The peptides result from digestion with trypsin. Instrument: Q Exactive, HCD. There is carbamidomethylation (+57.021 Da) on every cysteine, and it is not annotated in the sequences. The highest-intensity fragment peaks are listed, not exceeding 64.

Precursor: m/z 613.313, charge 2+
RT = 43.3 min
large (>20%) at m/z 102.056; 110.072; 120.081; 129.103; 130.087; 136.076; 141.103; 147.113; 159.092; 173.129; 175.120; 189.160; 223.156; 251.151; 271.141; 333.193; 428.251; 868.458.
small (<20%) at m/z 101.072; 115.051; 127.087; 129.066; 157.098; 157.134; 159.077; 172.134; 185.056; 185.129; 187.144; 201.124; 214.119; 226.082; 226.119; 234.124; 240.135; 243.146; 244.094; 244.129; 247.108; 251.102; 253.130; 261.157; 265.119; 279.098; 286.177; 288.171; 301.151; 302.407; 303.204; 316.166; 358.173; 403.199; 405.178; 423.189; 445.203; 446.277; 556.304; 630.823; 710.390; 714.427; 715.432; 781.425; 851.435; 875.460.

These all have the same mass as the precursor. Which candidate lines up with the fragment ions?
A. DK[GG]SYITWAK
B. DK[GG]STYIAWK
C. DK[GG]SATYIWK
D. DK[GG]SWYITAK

C, i.e. DK[GG]SATYIWK. Tally of matched b and y ions: 5 for A, 6 for B, 8 for C and 5 for D.

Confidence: firm
Explained peaks: 129.103 -> y1-H2O, 130.087 -> y1-NH3, 136.076 -> imm Y, 147.113 -> y1, 159.092 -> imm W, 316.166 -> y2-NH3, 333.193 -> y2, 358.173 -> b2, 423.189 -> int(SATY), 445.203 -> b3, 446.277 -> y3, 710.390 -> y5, 781.425 -> y6, 851.435 -> y7-NH3, 868.458 -> y7